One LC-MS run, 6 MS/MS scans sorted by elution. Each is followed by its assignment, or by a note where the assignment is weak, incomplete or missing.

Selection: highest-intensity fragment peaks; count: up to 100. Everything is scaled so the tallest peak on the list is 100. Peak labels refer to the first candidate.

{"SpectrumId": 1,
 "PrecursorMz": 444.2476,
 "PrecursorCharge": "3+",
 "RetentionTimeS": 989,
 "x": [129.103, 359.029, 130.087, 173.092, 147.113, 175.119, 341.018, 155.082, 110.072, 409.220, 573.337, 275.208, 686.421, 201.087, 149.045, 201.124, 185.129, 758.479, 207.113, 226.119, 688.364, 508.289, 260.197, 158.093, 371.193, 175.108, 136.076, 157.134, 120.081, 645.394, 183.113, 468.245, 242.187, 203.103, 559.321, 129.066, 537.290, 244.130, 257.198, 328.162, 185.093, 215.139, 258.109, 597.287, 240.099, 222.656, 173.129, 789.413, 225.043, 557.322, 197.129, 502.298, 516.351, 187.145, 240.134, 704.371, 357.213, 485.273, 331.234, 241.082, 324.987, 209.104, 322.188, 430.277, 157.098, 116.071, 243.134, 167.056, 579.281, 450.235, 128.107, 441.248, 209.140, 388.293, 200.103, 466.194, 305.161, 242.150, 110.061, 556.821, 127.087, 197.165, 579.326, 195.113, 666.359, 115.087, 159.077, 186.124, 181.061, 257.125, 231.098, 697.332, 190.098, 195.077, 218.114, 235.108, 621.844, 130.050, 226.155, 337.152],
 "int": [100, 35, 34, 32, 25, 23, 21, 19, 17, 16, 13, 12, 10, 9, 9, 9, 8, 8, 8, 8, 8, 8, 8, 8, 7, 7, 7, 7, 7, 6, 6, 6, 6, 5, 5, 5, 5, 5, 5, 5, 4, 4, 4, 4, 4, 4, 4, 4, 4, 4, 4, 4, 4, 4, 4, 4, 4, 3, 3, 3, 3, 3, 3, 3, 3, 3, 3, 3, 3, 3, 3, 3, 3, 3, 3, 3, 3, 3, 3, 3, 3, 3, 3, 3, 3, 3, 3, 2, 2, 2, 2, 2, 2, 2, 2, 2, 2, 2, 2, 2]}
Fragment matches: none
Putative peptide: not identified
Neutral mass: 1329.721 Da

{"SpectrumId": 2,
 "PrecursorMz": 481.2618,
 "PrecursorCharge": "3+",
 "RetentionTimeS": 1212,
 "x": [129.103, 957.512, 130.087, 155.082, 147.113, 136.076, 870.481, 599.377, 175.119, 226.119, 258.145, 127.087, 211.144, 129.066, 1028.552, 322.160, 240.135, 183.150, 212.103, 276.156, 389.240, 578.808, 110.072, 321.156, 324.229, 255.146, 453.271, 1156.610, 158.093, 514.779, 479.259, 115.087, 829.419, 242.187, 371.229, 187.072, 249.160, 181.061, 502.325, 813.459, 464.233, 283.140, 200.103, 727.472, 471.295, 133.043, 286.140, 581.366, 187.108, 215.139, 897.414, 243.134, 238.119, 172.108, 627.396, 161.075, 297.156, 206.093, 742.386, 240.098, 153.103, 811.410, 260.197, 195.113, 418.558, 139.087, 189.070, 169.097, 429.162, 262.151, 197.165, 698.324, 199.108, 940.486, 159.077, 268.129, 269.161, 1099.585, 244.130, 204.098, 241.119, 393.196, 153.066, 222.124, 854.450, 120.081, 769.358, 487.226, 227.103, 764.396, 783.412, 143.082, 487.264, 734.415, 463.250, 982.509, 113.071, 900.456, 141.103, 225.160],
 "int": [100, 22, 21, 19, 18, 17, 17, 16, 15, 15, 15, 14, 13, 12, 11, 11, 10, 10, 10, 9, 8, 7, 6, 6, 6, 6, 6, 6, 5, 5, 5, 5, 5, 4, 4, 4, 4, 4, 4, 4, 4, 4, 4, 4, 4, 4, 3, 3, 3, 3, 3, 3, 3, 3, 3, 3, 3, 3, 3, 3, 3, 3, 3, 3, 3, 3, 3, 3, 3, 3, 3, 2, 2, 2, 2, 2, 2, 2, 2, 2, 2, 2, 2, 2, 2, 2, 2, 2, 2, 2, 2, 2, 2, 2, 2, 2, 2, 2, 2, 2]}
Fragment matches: none
Putative peptide: no peptide assigned
Neutral mass: 1440.764 Da
Several fragments fit a peptide of similar m/z: MGPGAASGGERPNLK, 3+, precursor 481.25. Ions: 147.11: y1, 189.07: b2, 260.20: y2, 471.30: y4, 627.40: y5, 813.46: y7, 870.48: y8, 957.51: y9, 1028.55: y10, 1099.59: y11, 1156.61: y12

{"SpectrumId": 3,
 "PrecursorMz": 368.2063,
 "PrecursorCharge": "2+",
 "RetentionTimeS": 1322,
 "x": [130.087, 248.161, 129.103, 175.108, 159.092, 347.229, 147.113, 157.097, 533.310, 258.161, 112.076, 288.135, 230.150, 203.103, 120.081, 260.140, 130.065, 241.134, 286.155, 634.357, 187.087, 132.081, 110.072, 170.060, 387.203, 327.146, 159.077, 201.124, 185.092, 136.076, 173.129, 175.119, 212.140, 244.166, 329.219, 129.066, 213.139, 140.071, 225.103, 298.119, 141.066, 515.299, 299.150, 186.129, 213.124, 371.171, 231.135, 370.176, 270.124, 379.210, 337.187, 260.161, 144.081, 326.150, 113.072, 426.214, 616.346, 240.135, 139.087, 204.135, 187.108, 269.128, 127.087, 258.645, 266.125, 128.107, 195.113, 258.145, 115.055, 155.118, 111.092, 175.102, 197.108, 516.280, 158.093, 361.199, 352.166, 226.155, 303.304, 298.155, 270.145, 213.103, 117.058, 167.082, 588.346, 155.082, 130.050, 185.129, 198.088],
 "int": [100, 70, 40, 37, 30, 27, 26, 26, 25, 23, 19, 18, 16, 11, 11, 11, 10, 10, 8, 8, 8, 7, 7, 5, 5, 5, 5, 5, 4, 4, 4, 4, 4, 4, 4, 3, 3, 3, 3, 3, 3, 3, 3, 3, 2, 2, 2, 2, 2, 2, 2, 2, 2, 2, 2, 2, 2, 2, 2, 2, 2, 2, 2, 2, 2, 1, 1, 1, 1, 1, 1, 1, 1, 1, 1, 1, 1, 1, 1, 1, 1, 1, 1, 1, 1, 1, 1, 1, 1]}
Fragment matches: none
Putative peptide: none found
Neutral mass: 734.398 Da

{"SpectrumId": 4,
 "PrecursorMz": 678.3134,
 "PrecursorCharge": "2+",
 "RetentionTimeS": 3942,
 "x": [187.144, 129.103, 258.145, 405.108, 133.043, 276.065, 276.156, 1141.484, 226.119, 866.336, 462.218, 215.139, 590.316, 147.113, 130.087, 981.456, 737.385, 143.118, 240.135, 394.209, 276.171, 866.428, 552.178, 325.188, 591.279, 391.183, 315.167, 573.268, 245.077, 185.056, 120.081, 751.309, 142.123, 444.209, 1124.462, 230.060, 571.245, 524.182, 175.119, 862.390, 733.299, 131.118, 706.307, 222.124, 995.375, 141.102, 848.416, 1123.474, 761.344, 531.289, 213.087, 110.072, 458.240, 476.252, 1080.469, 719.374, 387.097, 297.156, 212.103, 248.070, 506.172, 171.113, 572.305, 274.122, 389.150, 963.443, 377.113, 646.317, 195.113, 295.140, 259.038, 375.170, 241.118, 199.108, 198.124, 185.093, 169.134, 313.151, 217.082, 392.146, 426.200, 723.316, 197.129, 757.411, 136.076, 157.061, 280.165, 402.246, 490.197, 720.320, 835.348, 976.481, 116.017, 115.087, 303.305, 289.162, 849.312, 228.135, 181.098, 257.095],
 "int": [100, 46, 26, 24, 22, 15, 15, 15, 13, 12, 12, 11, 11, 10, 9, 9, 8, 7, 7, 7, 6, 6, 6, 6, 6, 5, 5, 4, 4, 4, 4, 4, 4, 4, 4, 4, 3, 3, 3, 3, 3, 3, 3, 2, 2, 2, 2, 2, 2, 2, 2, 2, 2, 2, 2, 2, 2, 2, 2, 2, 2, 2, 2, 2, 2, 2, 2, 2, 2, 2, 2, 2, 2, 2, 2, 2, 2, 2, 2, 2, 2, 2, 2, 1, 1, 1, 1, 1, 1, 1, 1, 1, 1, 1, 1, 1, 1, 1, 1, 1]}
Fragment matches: none
Putative peptide: no confident match
Neutral mass: 1354.612 Da

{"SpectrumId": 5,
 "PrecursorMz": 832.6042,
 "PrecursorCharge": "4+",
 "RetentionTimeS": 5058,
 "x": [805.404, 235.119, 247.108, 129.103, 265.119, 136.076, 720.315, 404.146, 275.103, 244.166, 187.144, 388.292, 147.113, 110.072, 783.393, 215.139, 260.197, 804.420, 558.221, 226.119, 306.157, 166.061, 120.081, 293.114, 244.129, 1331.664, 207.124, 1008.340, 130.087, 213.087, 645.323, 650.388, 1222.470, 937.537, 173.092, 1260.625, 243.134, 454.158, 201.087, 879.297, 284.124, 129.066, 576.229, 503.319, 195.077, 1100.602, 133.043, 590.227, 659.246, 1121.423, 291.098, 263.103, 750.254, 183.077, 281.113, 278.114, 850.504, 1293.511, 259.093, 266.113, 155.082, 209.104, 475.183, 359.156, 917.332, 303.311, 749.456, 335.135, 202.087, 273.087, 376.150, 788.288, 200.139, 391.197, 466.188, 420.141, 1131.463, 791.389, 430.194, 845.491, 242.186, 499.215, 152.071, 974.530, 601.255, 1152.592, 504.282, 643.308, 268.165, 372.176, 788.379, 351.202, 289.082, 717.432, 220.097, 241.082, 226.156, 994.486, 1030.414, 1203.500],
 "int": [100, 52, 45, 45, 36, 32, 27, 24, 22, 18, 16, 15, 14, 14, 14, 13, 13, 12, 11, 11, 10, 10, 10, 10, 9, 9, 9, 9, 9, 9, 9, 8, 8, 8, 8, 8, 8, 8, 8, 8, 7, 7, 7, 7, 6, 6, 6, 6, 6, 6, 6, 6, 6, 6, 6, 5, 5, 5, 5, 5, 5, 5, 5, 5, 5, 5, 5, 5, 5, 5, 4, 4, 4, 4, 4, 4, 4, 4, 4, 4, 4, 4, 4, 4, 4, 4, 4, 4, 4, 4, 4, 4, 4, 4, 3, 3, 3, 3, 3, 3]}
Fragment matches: none
Putative peptide: unassigned
Neutral mass: 3326.388 Da

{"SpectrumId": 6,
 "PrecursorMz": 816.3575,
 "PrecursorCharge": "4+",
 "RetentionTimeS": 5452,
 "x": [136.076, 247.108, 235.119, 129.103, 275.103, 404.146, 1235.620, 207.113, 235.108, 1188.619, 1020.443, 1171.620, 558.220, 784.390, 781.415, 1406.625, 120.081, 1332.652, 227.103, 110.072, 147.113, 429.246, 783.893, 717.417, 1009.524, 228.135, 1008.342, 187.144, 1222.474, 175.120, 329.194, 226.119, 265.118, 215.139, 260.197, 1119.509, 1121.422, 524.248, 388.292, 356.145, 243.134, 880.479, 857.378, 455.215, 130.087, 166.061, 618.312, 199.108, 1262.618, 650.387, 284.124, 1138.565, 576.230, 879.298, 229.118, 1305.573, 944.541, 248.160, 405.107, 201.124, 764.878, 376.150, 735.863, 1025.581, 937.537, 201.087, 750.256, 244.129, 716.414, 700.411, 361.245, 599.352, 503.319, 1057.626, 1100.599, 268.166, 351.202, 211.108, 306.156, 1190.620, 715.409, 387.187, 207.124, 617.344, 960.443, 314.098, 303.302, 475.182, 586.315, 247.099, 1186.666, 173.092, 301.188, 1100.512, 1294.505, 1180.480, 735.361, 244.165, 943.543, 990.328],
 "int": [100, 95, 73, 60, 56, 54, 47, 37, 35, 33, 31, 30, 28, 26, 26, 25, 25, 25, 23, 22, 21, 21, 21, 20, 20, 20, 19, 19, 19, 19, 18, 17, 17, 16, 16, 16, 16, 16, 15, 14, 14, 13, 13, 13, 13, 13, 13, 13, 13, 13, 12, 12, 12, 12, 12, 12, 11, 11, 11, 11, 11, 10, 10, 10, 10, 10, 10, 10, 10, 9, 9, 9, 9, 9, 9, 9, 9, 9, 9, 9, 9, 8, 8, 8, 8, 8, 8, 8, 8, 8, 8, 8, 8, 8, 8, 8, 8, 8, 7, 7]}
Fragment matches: none
Putative peptide: no confident match
Neutral mass: 3261.401 Da

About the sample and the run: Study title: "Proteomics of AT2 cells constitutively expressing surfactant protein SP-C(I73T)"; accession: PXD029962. Organism of origin: Mus musculus. Recorded for this sample: strain: C57BL/6J; material: isolated lung alveolar type 2 cells; genotype: Sftpc I73T knock-in with Emc3 deletion in AT2 cells (I73T/CreERT;Emc3 flox/flox). Peptides were produced with trypsin as the protease. Measured on Q Exactive HF (HCD).